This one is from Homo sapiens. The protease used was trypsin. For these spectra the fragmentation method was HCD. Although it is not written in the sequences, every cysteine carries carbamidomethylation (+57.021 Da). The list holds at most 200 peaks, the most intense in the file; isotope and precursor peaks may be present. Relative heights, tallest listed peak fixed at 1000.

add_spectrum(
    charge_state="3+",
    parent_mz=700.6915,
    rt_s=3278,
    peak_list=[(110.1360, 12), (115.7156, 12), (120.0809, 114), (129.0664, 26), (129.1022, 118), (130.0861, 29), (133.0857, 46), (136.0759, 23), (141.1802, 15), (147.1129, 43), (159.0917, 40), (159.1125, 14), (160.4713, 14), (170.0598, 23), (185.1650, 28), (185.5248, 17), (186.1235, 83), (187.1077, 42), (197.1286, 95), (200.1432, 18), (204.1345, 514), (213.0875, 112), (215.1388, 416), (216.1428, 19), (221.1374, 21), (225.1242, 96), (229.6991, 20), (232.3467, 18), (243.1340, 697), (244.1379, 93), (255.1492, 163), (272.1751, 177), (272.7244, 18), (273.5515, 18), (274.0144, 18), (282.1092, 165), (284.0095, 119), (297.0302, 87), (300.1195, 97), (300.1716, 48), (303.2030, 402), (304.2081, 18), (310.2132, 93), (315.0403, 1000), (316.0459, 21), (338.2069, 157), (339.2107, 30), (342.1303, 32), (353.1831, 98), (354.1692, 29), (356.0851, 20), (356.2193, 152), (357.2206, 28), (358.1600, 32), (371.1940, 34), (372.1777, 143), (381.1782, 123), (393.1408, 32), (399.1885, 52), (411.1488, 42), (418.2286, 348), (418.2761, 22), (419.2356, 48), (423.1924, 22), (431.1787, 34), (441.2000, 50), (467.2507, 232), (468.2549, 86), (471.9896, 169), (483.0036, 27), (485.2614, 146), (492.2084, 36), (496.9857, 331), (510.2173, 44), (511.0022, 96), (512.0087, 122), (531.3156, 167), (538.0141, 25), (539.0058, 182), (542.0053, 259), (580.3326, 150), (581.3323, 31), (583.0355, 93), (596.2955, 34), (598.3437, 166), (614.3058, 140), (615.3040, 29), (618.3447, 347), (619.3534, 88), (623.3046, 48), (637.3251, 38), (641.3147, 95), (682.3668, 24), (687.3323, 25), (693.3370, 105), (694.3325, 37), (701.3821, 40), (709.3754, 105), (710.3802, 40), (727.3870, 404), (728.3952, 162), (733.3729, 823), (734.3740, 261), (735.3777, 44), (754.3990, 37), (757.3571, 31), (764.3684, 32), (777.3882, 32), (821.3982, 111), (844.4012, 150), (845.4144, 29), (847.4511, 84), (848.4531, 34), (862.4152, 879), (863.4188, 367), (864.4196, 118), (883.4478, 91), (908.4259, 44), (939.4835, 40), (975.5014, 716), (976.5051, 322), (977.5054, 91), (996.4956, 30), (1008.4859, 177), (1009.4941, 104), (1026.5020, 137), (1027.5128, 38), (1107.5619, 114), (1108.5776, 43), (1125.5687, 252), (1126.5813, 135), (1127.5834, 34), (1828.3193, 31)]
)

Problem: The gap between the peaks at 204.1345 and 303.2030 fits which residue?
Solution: Subtraction gives 99.0685, which matches the residue mass of valine (V) (99.0684).

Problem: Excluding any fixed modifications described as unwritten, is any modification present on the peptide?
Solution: Nope.

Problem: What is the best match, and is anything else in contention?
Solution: ELIELEPDSVIEDSIDVGK
Assignment confidence: 0.99

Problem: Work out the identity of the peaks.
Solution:
| m/z | ion |
|---|---|
| 129.1022 | y1-H2O |
| 130.0861 | y1-NH3 |
| 147.1129 | y1 |
| 186.1235 | y2-H2O |
| 187.1077 | y2-NH3 |
| 204.1345 | y2 |
| 213.0875 | int. PD |
| 215.1388 | a2 |
| 216.1428 | a2 M+1 |
| 225.1242 | b2-H2O |
| 243.1340 | b2 |
| 244.1379 | b2 M+1 |
| 282.1092 | int. PDS-H2O |
| 300.1195 | int. PDS |
| 303.2030 | y3 |
| 304.2081 | y3 M+1 |
| 338.2069 | b3-H2O |
| 339.2107 | b3-H2O M+1 |
| 342.1303 | int. EPD |
| 354.1692 | int. ELE-H2O |
| 356.2193 | b3 |
| 357.2206 | b3 M+1 |
| 358.1600 | int. IED |
| 372.1777 | int. ELE |
| 399.1885 | int. PDSV |
| 418.2286 | y4 |
| 419.2356 | y4 M+1 |
| 431.1787 | int. DSID |
| 467.2507 | b4-H2O |
| 468.2549 | b4-H2O M+1 |
| 485.2614 | b4 |
| 531.3156 | y5 |
| 580.3326 | b5-H2O |
| 581.3323 | b5-H2O M+1 |
| 598.3437 | b5 |
| 618.3447 | y6 |
| 619.3534 | y6 M+1 |
| 641.3147 | int. PDSVIE |
| 709.3754 | b6-H2O |
| 710.3802 | b6-H2O M+1 |
| 727.3870 | b6 |
| 728.3952 | b6 M+1 |
| 733.3729 | y7 |
| 734.3740 | y7 M+1 |
| 735.3777 | y7 M+2 |
| 844.4012 | y8-H2O |
| 862.4152 | y8 |
| 863.4188 | y8 M+1 |
| 864.4196 | y8 M+2 |
| 975.5014 | y9 |
| 976.5051 | y9 M+1 |
| 977.5054 | y9 M+2 |
| 1008.4859 | b9-H2O |
| 1009.4941 | b9-H2O M+1 |
| 1026.5020 | b9 |
| 1027.5128 | b9 M+1 |
| 1107.5619 | b10-H2O |
| 1125.5687 | b10 |
| 1126.5813 | b10 M+1 |
| 1127.5834 | b10 M+2 |

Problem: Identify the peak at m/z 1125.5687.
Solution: For m/z 1125.5687, the assignment is b10: the first 10 residues (ELIELEPDSV), charge 1+.

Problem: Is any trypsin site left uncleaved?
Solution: Zero missed sites.

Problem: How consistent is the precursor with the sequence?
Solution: The computed m/z is 700.6913; the error is therefore +0.2 ppm.

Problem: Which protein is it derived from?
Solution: Protoheme IX farnesyltransferase, mitochondrial (COX10, Q12887), residues 117 to 135.